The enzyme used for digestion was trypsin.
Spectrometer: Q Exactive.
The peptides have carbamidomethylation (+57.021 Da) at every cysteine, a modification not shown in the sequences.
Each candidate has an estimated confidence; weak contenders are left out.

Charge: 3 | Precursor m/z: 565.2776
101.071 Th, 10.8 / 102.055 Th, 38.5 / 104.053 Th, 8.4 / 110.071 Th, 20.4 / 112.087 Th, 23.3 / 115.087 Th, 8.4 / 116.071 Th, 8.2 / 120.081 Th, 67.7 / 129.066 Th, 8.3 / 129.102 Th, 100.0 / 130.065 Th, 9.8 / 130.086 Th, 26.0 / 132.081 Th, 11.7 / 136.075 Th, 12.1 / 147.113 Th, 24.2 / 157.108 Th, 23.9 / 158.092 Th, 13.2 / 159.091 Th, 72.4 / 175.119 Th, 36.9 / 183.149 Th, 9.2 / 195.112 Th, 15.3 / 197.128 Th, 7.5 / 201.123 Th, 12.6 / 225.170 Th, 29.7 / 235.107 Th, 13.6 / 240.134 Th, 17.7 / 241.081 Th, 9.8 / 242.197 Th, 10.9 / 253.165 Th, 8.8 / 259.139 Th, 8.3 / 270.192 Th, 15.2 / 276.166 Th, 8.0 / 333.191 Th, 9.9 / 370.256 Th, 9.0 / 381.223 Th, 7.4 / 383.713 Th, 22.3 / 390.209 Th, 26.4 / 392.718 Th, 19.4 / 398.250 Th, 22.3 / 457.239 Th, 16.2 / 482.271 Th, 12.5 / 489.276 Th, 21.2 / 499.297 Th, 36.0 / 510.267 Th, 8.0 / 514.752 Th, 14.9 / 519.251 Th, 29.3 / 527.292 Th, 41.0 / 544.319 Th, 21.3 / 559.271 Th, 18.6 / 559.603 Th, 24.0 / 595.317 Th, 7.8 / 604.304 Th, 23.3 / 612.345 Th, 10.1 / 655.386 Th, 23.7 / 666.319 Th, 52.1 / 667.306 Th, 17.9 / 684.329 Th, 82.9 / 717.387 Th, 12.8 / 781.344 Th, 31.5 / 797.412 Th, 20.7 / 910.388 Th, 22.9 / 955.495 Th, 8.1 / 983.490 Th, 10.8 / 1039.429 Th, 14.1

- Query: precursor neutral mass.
  That works out to 1692.811 Da: (m/z − 1.00728) × 3.

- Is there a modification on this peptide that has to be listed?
  No.

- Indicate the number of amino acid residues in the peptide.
  13 amino acid residues.

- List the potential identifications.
  RIQEKEEDFENTR
Conf.: 0.99

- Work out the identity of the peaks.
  {"101.071": "imm. Q", "102.055": "imm. E", "112.087": "imm. R-NH3", "120.081": "imm. F", "157.108": "y1-H2O", "158.092": "y1-NH3", "175.119": "y1", "242.197": "a2", "253.165": "b2-NH3", "259.139": "y2-NH3", "270.192": "b2", "276.166": "y2", "370.256": "a3", "381.223": "b3-NH3", "383.713": "b6-H2O^2", "390.209": "y3", "392.718": "b6^2", "398.250": "b3", "457.239": "b7^2", "499.297": "a4", "510.267": "b4-NH3", "514.752": "b8^2", "519.251": "y4", "527.292": "b4", "559.271": "prec-H2O^3", "559.603": "prec-NH3^3", "655.386": "b5", "666.319": "y5", "781.344": "y6", "910.388": "y7", "1039.429": "y8"}

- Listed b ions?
  b2, b3, b4, b5, b6, b7 and b8.

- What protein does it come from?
  Bm3307 (bma-unc-54.1, A0A0H5S2M8), residues 1568 to 1580; it is shared, with other genes numbering 3.

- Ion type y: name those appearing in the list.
  y1, y2, y3, y4, y5, y6, y7 and y8.

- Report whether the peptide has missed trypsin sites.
  The peptide has 2, after R1 and K5.